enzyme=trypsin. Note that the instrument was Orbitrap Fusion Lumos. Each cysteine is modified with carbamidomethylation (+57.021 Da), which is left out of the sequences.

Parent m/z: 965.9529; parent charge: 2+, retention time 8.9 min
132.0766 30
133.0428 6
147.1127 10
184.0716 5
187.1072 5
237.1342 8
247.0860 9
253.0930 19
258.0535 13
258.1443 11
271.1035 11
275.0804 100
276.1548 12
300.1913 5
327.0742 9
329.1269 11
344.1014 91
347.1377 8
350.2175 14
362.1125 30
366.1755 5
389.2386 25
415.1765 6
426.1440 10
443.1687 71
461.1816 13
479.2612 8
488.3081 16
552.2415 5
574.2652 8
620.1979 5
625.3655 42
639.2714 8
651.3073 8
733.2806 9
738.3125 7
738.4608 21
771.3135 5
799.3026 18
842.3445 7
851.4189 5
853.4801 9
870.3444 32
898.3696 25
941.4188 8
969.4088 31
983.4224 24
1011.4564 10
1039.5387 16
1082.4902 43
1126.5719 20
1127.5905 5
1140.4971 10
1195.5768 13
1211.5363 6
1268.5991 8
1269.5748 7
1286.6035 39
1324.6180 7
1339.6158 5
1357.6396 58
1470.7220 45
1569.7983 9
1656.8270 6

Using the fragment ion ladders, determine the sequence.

Precursor m/z = 965.9529, charge = 2+, neutral mass = 1929.891 Da.

y series, reading in from the C-terminus, initial value water plus a proton (19.018):
y1 147.1127: +128.0949 = K
y2 276.1548: +129.0421 = E
y3 389.2386: +113.0838 = L/I
y4 488.3081: +99.0695 = V
y5 625.3655: +137.0574 = H
y7 853.4801: +228.1146 = a gap consistent with D + L/I, or E + V
y9 1039.5387: +186.0586 = a gap consistent with A + D, or E + G
y10 1126.5719: +87.0332 = S
y11 1286.6035: +160.0316 = C(+57.02)
y12 1357.6396: +71.0361 = A
y13 1470.7220: +113.0824 = L/I
y14 1569.7983: +99.0763 = V
y15 1656.8270: +87.0287 = S
From the final y ion to the full peptide (MH+): 274.07 = a gap consistent with C(+57.02) + N

b ladder, read from the N-terminal end, beginning with a proton (1.007):
b2 275.0804: +274.0731 = a gap consistent with C(+57.02) + N
b3 362.1125: +87.0321 = S
b4 461.1816: +99.0691 = V
b5 574.2652: +113.0836 = L/I

Reading, N- to C-terminus: <274.0731>SVLACS<186.0586><228.1146>HVLEK (unresolved stretches are given as masses). Any L could be I.

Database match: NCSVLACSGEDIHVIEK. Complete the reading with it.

274.0731 Da is NC(cam), whose residues add up to 274.074.
186.0586 Da is GE, whose residues add up to 186.064.
228.1146 Da is DI, whose residues add up to 228.111.
Peptide mass: 1929.892 Da (calculated).

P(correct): 99%
Peak identities:
133.0428 imm. C(cam)
147.1127 y1
187.1072 internal-SV
237.1342 internal-HV
247.0860 a2
258.0535 b2-NH3
258.1443 y2-H2O
275.0804 b2
276.1548 y2
300.1913 internal-SVL
329.1269 internal-CSV-H2O
344.1014 b3-H2O
347.1377 internal-CSV
350.2175 internal-IHV
362.1125 b3
366.1755 internal-DIH
389.2386 y3
443.1687 b4-H2O
461.1816 b4
479.2612 internal-HVIE
488.3081 y4
574.2652 b5
625.3655 y5
853.4801 y7
1039.5387 y9
1126.5719 y10
1268.5991 y11-H2O
1269.5748 y11-NH3
1286.6035 y11
1357.6396 y12
1470.7220 y13
1569.7983 y14
1656.8270 y15